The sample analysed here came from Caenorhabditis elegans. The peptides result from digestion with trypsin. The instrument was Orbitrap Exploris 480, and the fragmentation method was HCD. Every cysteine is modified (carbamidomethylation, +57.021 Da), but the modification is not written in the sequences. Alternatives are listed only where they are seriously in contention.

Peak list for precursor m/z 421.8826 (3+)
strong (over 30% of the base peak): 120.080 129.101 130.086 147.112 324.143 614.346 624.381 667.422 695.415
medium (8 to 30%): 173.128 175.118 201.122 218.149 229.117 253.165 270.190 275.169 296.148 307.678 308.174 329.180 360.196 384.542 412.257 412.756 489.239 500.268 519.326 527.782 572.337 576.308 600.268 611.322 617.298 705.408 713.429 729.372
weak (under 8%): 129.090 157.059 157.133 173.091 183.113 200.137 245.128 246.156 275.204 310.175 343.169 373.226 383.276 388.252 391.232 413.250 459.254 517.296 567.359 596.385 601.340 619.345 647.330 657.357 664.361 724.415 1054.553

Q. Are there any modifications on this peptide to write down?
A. The answer is no.

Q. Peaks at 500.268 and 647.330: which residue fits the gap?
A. Observed 147.062, residue mass 147.068, matched to phenylalanine (F).

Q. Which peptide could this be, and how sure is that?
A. KLEEFQENAR [near certain, 99%]

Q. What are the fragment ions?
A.
- imm(F), 120.080
- y4, 489.239
- y1, 175.118
- y5-17, 600.268
- b4, 500.268
- y3, 360.196
- y5, 617.298
- y2, 246.156
- b5, 647.330
- y3-17, 343.169
- a5, 619.345

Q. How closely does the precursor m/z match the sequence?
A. Theoretical m/z = 421.8824, thus error = +0.4 ppm.

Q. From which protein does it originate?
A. Mediator of RNA polymerase II transcription subunit 10 (mdt-10, P45966), residues 50 to 59.

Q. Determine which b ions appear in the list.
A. b4 and b5.

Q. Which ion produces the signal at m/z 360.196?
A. m/z: 360.196 | Ion: y3 | Description: the last 3 residues (NAR), charge 1+